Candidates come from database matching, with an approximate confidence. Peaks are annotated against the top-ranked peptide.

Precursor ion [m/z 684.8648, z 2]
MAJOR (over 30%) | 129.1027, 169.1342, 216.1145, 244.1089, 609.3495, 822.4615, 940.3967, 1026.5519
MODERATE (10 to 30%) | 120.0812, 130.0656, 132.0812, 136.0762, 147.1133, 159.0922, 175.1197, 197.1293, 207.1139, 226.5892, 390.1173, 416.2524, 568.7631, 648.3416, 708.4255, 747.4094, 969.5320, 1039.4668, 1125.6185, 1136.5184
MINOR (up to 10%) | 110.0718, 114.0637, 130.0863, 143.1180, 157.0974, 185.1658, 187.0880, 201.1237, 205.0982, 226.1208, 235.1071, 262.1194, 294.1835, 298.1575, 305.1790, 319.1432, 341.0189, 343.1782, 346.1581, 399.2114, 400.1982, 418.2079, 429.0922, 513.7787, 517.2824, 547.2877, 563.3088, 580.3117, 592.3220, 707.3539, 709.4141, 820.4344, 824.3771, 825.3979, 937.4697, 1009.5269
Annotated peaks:
* 175.1197 = y1
* 399.2114 = y3
* 609.3495 = y5
* 822.4615 = y7
* 969.5320 = y8
* 1026.5519 = y9
* 513.7787 = y9++
* 1125.6185 = y10
* 563.3088 = y10++
* 244.1089 = b2
* 343.1782 = b3
* 400.1982 = b4
* 592.3220 = y5-NH3
* 1009.5269 = y9-NH3
* 216.1145 = a2
* 129.1027 = internal-VG-CO
* 157.0974 = internal-VG
* 169.1342 = internal-VP-CO
* 197.1293 = internal-VP
* 201.1237 = internal-IS
* 205.0982 = internal-GF
* 262.1194 = internal-FN
* 319.1432 = internal-GFN
* 418.2079 = internal-VGFN
* 110.0718 = H immonium
* 120.0812 = F immonium
* 159.0922 = W immonium
Potential peptides:
- GWVGFNVPISHR, probability 99%
Chemical formula: C64H93N19O15; Calculated monoisotopic mass: 1367.7099 Da; Mass error: +3.8 ppm; Matched intensity: 62%; Bonds covered: 7 of 11; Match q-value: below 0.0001; Residues whose order the peaks leave open: G1-W2, N6-V7, P8-I9, S10-H11

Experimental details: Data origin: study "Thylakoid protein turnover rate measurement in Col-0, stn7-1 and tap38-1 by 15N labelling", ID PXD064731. The sample analysed here came from Arabidopsis thaliana. Sample details: strain: Col-0; genotype: wild type; treatment: 15N metabolic labelling. The digestion used trypsin. Recorded with HCD fragmentation (instrument: Orbitrap Exploris 240).